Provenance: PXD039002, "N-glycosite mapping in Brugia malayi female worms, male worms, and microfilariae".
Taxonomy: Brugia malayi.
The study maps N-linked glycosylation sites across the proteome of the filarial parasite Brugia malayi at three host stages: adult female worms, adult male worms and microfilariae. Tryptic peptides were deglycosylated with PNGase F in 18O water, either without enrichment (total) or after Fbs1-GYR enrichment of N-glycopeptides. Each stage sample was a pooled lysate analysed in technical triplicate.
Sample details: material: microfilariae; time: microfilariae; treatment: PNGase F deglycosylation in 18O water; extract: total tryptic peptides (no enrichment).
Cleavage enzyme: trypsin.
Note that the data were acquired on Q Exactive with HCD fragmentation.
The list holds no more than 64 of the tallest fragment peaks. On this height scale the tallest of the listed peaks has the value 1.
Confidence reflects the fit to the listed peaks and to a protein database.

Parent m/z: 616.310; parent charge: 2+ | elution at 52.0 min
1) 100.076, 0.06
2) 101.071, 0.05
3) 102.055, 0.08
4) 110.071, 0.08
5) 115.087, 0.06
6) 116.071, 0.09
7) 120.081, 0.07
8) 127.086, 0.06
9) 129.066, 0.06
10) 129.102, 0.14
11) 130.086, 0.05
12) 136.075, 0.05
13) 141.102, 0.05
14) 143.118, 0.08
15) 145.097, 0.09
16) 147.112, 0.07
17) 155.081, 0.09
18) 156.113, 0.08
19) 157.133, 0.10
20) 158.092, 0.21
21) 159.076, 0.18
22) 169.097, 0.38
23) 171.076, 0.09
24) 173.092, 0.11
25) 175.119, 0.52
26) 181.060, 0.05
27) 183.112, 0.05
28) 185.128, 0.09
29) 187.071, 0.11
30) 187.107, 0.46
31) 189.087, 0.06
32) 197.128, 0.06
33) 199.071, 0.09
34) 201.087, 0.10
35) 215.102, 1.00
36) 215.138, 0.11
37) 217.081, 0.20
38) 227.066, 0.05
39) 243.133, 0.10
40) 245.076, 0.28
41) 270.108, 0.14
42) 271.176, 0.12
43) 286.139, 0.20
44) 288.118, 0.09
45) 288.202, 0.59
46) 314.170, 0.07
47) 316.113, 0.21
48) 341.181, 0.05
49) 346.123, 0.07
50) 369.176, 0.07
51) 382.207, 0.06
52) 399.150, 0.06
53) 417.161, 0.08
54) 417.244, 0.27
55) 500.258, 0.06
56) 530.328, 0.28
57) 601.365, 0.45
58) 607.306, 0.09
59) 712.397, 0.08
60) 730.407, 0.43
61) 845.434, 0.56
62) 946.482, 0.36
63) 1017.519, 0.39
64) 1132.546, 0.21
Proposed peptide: VDATDEAIEIR - secure
Mods: none | Molecular formula: C51H86N14O21 | Calculated mass: 1230.6092 Da | Share of listed intensity explained: 83% | Cleavages seen: 10 of 10 | Protein: BMA-PAT-2 (bma-pat-2.1, A0A0I9R2P5) | Species: Brugia malayi | Precursor neutral mass: 1230.605 Da
Peak annotations:
1) 100.076, 0.06 unknown
2) 101.071, 0.05 unknown
3) 102.055, 0.08 imm. E
4) 110.071, 0.08 unknown
5) 115.087, 0.06 unknown
6) 116.071, 0.09 unknown
7) 120.081, 0.07 unknown
8) 127.086, 0.06 unknown
9) 129.066, 0.06 unknown
10) 129.102, 0.14 unknown
11) 130.086, 0.05 unknown
12) 136.075, 0.05 unknown
13) 141.102, 0.05 unknown
14) 143.118, 0.08 unknown
15) 145.097, 0.09 internal AT-CO
16) 147.112, 0.07 unknown
17) 155.081, 0.09 internal AT-H2O
18) 156.113, 0.08 unknown
19) 157.133, 0.10 internal AI-CO
20) 158.092, 0.21 y1-NH3
21) 159.076, 0.18 internal DA-CO
22) 169.097, 0.38 unknown
23) 171.076, 0.09 unknown
24) 173.092, 0.11 internal AT
25) 175.119, 0.52 y1
26) 181.060, 0.05 unknown
27) 183.112, 0.05 unknown
28) 185.128, 0.09 internal AI
29) 187.071, 0.11 internal DA
30) 187.107, 0.46 a2
31) 189.087, 0.06 internal TD-CO
32) 197.128, 0.06 unknown
33) 199.071, 0.09 internal TD-H2O
34) 201.087, 0.10 internal EA
35) 215.102, 1.00 b2
36) 215.138, 0.11 internal IE-CO
37) 217.081, 0.20 internal TD
38) 227.066, 0.05 internal DE-H2O
39) 243.133, 0.10 internal IE
40) 245.076, 0.28 internal DE
41) 270.108, 0.14 internal DAT-H2O
42) 271.176, 0.12 y2-NH3
43) 286.139, 0.20 b3
44) 288.118, 0.09 internal DAT
45) 288.202, 0.59 y2
46) 314.170, 0.07 internal EAI
47) 316.113, 0.21 internal DEA
48) 341.181, 0.05 unknown
49) 346.123, 0.07 internal TDE
50) 369.176, 0.07 b4-H2O
51) 382.207, 0.06 unknown
52) 399.150, 0.06 unknown
53) 417.161, 0.08 internal ATDE
54) 417.244, 0.27 y3
55) 500.258, 0.06 y9-H2O^2+
56) 530.328, 0.28 y4
57) 601.365, 0.45 y5
58) 607.306, 0.09 parent-H2O^2+
59) 712.397, 0.08 y6-H2O
60) 730.407, 0.43 y6
61) 845.434, 0.56 y7
62) 946.482, 0.36 y8
63) 1017.519, 0.39 y9
64) 1132.546, 0.21 y10